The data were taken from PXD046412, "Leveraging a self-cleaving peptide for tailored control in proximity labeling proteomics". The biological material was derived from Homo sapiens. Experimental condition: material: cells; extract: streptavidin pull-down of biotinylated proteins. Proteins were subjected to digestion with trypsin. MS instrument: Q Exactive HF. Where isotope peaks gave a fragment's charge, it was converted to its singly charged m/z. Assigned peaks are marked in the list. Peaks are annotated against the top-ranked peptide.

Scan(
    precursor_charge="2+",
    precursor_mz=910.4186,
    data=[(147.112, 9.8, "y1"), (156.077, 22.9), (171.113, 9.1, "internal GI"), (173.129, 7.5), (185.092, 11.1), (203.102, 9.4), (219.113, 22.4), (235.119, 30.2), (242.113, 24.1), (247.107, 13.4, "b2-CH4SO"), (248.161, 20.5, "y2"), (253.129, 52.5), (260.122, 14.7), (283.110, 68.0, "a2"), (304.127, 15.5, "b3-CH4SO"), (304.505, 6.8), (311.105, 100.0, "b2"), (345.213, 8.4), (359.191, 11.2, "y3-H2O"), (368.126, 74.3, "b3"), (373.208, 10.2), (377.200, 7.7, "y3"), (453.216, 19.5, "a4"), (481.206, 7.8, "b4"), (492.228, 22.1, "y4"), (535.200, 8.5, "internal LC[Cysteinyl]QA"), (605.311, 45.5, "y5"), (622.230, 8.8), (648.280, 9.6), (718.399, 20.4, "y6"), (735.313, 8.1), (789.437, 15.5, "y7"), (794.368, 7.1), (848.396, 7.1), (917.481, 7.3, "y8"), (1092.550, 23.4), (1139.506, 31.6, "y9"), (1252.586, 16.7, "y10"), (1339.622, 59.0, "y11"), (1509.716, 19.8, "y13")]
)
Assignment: M[Oxidation]YGISLC[Cysteinyl]QAILDETK (90%)
Modified residues: oxidation on M1 and cysteinylation on C7; Precursor error: +1.3 ppm; Matched intensity: 68%; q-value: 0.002; Source protein: Annexin A1 (ANXA1, P04083); Taxon: Homo sapiens